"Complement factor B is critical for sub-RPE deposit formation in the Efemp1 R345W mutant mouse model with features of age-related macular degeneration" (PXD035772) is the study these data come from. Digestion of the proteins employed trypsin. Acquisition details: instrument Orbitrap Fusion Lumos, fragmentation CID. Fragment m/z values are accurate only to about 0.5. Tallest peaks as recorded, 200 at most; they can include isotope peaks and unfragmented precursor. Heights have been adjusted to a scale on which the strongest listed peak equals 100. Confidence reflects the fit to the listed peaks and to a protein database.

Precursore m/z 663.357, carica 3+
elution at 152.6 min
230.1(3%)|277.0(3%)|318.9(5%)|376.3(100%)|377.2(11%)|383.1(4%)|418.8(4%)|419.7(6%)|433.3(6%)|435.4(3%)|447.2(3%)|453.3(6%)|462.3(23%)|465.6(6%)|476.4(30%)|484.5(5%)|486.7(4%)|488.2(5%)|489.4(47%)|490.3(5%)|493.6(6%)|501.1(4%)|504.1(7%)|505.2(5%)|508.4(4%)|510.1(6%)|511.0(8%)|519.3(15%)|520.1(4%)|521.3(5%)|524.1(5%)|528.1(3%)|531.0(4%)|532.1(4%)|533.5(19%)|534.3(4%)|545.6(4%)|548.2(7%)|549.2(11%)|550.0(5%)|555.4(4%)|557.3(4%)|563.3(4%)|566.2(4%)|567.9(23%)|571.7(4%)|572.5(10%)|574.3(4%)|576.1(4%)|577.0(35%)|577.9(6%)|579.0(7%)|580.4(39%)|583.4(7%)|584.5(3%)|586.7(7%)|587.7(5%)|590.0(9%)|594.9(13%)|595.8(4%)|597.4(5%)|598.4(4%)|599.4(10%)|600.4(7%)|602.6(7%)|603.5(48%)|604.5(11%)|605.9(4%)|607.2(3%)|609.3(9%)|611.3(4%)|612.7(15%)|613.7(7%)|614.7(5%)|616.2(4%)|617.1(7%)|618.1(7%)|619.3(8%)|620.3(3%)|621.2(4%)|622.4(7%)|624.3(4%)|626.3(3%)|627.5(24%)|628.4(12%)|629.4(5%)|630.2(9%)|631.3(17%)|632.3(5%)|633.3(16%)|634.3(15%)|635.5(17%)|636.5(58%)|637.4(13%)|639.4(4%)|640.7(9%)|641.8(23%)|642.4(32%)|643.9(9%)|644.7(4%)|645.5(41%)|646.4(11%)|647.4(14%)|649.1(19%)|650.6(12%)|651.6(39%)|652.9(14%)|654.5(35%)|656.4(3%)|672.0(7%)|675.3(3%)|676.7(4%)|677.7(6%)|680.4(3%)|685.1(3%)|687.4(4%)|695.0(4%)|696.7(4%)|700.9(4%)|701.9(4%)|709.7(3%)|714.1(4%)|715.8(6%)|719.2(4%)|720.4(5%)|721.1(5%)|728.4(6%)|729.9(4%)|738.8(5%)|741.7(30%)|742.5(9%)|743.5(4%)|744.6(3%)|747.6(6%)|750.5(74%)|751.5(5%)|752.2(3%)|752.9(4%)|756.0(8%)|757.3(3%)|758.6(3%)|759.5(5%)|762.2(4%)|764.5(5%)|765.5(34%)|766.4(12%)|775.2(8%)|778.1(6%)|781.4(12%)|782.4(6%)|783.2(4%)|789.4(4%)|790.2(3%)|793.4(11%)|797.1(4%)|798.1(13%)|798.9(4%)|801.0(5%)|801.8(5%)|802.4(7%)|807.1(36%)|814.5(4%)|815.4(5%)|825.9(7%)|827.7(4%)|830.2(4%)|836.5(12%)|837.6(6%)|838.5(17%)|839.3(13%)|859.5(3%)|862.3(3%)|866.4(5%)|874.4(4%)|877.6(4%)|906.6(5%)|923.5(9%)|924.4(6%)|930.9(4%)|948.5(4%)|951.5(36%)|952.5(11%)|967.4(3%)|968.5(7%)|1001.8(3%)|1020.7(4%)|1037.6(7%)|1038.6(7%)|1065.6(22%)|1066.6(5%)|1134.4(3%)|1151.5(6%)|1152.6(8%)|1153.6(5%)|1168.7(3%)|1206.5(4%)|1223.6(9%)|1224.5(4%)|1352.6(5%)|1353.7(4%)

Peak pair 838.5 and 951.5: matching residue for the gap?
Observed 113.0, residue mass 113.1, matched to leucine or isoleucine (L/I).

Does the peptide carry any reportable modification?
Yes, this peptide carries a TMT 6/10/11-plex tag on the N-terminus, oxidation on M5, oxidation on M12 and a TMT 6/10/11-plex tag on K14.

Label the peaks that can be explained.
[(376.3, "y1 +K(tmt)"), (489.4, "y2 +L"), (636.5, "y3 +M(ox)"), (765.5, "y4 +E"), (836.5, "y5 +A"), (923.5, "y6 +S"), (462.3, "y6++"), (1037.6, "y7 +N"), (519.3, "y7++"), (521.3, "b3 +(tmt)-AGY"), (781.4, "b5 +LM(ox)"), (838.5, "b6 +G"), (951.5, "b7 +L"), (476.4, "b7++"), (1065.6, "b8 +N"), (533.5, "b8++"), (1152.6, "b9 +S"), (577.0, "b9++"), (1223.6, "b10 +A"), (1352.6, "b11 +E"), (750.5, "b12++ +M(ox)"), (807.1, "b13++ +L"), (567.9, "b9-H2O++"), (603.5, "b10-H2O++"), (798.1, "b13-H2O++"), (377.2, "y1 M+1"), (490.3, "y2 M+1"), (637.4, "y3 M+1"), (766.4, "y4 M+1"), (782.4, "b5 M+1"), (837.6, "y5 M+1"), (924.4, "y6 M+1"), (952.5, "b7 M+1"), (1066.6, "b8 M+1"), (1153.6, "b9 M+1"), (1224.5, "b10 M+1"), (1353.7, "b11 M+1")]

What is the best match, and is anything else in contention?
1) (tmt)-AGYLM(ox)GLNSAEM(ox)LK(tmt) (secure)

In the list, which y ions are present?
y1, y2, y3, y4, y5, y6 and y7.

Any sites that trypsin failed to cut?
None.

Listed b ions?
b3, b5, b6, b7, b8, b9, b10, b11, b12 and b13.

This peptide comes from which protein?
Myosin, heavy polypeptide 13, skeletal muscle (Myh13, B1AR69), residues 386 to 399.